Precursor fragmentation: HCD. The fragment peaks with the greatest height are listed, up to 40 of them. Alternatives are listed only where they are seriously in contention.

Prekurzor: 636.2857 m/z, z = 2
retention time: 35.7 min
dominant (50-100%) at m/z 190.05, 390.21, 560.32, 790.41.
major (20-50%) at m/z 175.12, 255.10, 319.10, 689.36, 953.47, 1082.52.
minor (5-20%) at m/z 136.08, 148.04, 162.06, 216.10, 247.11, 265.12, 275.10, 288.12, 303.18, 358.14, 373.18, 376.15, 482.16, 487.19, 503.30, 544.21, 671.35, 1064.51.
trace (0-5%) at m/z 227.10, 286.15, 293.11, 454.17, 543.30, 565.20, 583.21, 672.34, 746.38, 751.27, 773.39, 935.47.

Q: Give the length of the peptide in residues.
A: 10 residues.

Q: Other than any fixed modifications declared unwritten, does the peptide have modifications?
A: Yes, the peptide carries acetylation on the N-terminus and oxidation on M1.

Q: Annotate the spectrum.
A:
m/z 136.08: Y immonium
m/z 162.06: a1
m/z 175.12: y1
m/z 190.05: b1
m/z 216.10: int SQ
m/z 247.11: int YT-H2O
m/z 255.10: b2-CH4SO
m/z 265.12: int YT
m/z 275.10: int EY-H2O
m/z 286.15: y2-NH3
m/z 288.12: int TEG
m/z 293.11: int EY
m/z 303.18: y2
m/z 319.10: b2
m/z 373.18: y3-NH3
m/z 390.21: y3
m/z 454.17: a3
m/z 482.16: b3
m/z 503.30: y4
m/z 543.30: y5-NH3
m/z 560.32: y5
m/z 565.20: b4-H2O
m/z 583.21: b4
m/z 671.35: y6-H2O
m/z 689.36: y6
m/z 751.27: b6-H2O
m/z 790.41: y7
m/z 935.47: y8-H2O
m/z 953.47: y8
m/z 1064.51: y9-H2O
m/z 1082.52: y9

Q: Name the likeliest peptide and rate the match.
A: [Acetyl]-M[Oxidation]EYTEGISQR
ID confidence: very high

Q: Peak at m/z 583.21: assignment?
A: The peak at m/z 583.21 comes from b4, that is, the first 4 residues (MEYT), charge 1+.